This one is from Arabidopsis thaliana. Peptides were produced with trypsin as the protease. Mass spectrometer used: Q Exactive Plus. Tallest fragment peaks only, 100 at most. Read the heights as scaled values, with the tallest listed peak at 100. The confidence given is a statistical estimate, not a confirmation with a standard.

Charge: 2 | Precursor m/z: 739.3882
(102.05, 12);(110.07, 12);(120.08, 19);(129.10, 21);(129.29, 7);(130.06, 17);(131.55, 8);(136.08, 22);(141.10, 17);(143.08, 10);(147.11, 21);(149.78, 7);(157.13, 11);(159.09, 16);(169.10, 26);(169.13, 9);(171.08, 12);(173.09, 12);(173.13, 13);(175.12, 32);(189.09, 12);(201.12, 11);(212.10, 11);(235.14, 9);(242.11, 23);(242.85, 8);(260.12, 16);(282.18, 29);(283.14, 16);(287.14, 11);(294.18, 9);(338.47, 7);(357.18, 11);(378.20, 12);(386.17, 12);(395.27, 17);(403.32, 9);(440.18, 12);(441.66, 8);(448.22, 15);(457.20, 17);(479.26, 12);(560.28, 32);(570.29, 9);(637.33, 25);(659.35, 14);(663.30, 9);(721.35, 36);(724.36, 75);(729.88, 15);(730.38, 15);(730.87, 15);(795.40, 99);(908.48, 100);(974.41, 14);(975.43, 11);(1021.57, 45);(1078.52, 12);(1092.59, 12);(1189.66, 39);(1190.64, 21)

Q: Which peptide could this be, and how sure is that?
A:
  SSNPALLASGTGQFK - 99%

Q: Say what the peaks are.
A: 120.08 [imm(F)], 129.10 [y(1)-H2O], 141.10 [internal-PA-CO], 147.11 [y(1)], 169.10 [internal-PA], 212.10 [internal-NP], 282.18 [internal-PAL], 283.14 [internal-NPA], 287.14 [internal-TGQ], 294.18 [y(2)], 386.17 [b(4)], 395.27 [internal-PALL], 440.18 [b(5)-NH3], 457.20 [b(5)], 479.26 [y(4)], 570.29 [b(6)], 637.33 [y(6)], 724.36 [y(7)], 730.38 [p-H2O++], 730.87 [p-NH3++], 795.40 [y(8)], 908.48 [y(9)], 1021.57 [y(10)], 1189.66 [y(12)]

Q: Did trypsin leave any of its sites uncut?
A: Missed cleavages: none.